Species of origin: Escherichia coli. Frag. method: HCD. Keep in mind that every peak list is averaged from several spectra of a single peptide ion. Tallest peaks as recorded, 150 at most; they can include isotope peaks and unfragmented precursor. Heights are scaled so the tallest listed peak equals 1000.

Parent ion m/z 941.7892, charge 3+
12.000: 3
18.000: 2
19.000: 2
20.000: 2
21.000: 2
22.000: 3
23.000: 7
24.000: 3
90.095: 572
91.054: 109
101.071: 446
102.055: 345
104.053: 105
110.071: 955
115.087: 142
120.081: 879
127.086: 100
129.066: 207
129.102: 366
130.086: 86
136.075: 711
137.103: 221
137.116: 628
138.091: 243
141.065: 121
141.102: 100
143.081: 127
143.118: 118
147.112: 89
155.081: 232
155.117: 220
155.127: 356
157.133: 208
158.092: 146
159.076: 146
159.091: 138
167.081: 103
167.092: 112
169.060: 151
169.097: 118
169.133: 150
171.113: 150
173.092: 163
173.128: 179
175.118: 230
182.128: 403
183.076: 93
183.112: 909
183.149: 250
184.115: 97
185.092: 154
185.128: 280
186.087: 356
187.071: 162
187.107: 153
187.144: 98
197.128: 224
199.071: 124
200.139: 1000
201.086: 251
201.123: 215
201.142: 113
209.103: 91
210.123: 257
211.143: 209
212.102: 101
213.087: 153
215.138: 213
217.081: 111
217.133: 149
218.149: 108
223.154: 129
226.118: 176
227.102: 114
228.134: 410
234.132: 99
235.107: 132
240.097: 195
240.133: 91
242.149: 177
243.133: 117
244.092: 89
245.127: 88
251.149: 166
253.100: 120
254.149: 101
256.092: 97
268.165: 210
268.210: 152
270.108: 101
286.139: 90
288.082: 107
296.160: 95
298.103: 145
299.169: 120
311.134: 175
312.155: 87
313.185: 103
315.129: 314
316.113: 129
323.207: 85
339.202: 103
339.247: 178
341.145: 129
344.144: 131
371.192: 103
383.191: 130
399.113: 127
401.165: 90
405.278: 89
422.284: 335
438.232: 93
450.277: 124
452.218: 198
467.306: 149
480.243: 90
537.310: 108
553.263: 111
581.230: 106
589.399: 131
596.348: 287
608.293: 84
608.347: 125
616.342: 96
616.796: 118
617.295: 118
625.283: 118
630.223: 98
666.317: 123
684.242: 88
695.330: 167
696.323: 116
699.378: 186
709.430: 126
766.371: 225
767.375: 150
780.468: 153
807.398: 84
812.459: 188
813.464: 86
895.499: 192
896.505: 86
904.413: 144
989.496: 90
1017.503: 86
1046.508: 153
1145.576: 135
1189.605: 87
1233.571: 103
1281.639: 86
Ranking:
* QVIDDAAAHLSEVAQGDDVDAIEQ(+0.98)AIK(+0.98) - 35%
* QVIDDAAAHLSEVAQ(+0.98)GDDVDAIEQAIK(+0.98) - 25%
Matched peaks (top candidate): 200.139 is a2, 110.071 is imm(H), 101.071 is a1, 228.134 is b2, 102.055 is imm(E), 210.123 is b2-H2O, 766.371 is b8-H2O, 452.218 is b9-H2O++, 695.330 is b7-H2O, 767.375 is b8-H2O isotope, 904.413 is b9-NH3, 344.144 is int IDD, 666.317 is b13-H2O++, 299.169 is int VAQ, 625.283 is b6-NH3, 616.796 is b12-H2O++, 617.295 is b12-H2O++ isotope, 696.323 is b7-NH3, 201.142 is a2 isotope, 553.263 is b5-H2O, 288.082 is int GDD, 1233.571 is b12-NH3, 438.232 is b4-H2O, 286.139 is int VDA, 401.165 is int DVDA, 130.086 is y1-H2O, 1017.503 is b10-NH3, 323.207 is b3-H2O